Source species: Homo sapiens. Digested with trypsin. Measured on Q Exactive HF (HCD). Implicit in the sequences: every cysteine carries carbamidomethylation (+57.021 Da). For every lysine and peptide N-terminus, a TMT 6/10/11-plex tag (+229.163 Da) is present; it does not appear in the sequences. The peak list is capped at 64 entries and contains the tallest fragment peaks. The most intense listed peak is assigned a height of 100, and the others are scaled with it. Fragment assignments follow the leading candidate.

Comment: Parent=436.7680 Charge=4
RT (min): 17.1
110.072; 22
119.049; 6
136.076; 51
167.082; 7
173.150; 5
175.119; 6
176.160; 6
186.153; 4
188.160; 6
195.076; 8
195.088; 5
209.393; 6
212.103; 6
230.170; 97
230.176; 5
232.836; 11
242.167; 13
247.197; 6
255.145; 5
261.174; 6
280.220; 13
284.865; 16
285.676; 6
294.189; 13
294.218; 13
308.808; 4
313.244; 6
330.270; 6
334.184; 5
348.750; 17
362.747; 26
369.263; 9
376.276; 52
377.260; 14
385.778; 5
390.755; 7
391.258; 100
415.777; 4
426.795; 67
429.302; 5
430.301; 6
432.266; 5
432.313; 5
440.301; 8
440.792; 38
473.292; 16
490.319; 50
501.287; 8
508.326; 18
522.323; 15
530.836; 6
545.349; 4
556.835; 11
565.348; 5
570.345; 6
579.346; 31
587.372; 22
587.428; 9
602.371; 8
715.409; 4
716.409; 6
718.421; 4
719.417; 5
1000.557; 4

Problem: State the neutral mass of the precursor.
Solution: That works out to 1743.043 Da: (m/z − 1.00728) × 4.

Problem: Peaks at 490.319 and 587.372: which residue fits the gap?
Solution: The residue matching the gap of 97.053 is proline (P), residue mass 97.053.

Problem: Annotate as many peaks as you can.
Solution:
ion	m/z
y1	376.276
y2	490.319
y3	587.372
y3 2+	294.189
b1	587.428
b1 2+	294.218
b2 2+	362.747
b2 3+	242.167
b3 2+	391.258
b3 3+	261.174
b4 2+	440.792
b5 2+	522.323
b6 2+	579.346
y2-NH3	473.292
y3-NH3	570.345
y3-NH3 2+	285.676
parent-H2O 4+	432.266
int HG	195.088
int NP	212.103
H immonium	110.072
Y immonium	136.076
cleaved tag	230.170

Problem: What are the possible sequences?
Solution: KHGVYNPNK (very strong, 99%)

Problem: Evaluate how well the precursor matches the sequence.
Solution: Expected m/z 436.7673; deviation +1.6 ppm.

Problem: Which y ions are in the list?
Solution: y1, y2 and y3.